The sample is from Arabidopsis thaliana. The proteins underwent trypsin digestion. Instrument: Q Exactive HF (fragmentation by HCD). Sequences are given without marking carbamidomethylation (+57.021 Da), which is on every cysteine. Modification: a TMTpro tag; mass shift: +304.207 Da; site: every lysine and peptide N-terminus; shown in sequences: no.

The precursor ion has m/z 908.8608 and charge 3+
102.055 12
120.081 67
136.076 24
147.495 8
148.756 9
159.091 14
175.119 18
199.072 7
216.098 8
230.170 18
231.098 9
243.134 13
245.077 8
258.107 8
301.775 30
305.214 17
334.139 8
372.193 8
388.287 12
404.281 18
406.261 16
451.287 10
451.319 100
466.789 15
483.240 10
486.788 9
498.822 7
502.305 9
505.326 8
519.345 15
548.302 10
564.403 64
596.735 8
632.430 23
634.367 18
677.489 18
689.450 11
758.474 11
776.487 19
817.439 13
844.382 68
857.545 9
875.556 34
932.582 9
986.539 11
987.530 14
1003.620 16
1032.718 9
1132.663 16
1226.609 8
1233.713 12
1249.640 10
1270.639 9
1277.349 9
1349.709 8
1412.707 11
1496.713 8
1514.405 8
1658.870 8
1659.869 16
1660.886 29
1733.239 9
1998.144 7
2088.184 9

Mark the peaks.
451.32 -> y1+, 564.40 -> y2+, 875.56 -> b6+, 632.43 -> b3+, 776.49 -> b5+, 677.49 -> y3+, 305.21 -> cleaved tag, 1003.62 -> b8+, 1132.66 -> b9+, 406.26 -> b1+, 519.35 -> b2+, 102.06 -> Imm-E, 1233.71 -> b10+, 758.47 -> b5-H2O+, 689.45 -> b4+, 857.55 -> b6-H2O+, 932.58 -> b7+, 1032.72 -> y6+, 258.11 -> internal GAE

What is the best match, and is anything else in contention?
1. TILGSVGAETEDSQIELLLK (confidence 99%)

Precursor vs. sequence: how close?
The mass error is +5.6 ppm, as the calculated m/z is 908.8557.